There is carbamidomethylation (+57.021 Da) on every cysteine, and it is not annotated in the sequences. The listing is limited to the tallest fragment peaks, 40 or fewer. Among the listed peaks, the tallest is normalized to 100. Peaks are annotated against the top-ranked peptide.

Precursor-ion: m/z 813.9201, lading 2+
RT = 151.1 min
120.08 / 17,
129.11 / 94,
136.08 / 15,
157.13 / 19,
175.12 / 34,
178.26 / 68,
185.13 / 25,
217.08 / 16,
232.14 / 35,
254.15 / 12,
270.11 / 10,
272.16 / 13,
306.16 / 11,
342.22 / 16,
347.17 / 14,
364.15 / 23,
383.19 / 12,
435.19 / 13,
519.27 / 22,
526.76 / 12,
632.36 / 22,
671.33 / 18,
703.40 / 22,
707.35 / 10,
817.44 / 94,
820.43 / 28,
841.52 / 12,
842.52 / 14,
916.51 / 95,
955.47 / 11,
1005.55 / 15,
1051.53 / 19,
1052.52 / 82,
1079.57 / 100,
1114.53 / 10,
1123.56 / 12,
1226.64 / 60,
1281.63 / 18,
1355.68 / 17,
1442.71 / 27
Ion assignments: y1 +R 175.12 | y2 +M 306.16 | y4 +NV 519.27 | y5 +I 632.36 | y6 +A 703.40 | y7 +N 817.44 | y8 +V 916.51 | y9 +Y 1079.57 | y10 +F 1226.64 | y11 +E 1355.68 | y12 +S 1442.71 | b2 +IA 185.13 | b3 +S 272.16 | b3-H2O 254.15 | b4-H2O 383.19 | a2 157.13 | internal-SE 217.08 | internal-SEF 364.15 | internal-ASEF 435.19 | immonium F 120.08 | immonium Y 136.08
Proposed peptides:
1. IASEFYVNAINVMR, probability 99%
Modifications: none; Molecular formula: C73H115N19O21S; Mass error: +1.3 ppm; Share of listed intensity explained: 57%; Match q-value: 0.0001; Neutral mass: 1625.826 Da; Residues whose order the peaks leave open: I1-A2, N11-V12

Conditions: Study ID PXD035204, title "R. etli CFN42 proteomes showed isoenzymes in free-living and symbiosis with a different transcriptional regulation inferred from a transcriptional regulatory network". The sample was taken from Rhizobium etli CFN 42. Cells lysed in urea/CHAPS, reduced, alkylated with IAA, ethanol-precipitated, lysines chemically acetylated, trypsin-digested, SDC removed; nano-LC-MS/MS on Orbitrap, MaxQuant label-free identification. Sample conditions: strain: CFN42; material: free-living cells; setting: free-living culture; time: 6 h growth; medium: minimal medium with ammonium chloride and succinate. Digestion: trypsin. Instrument used: LTQ. Fragmentation used: HCD.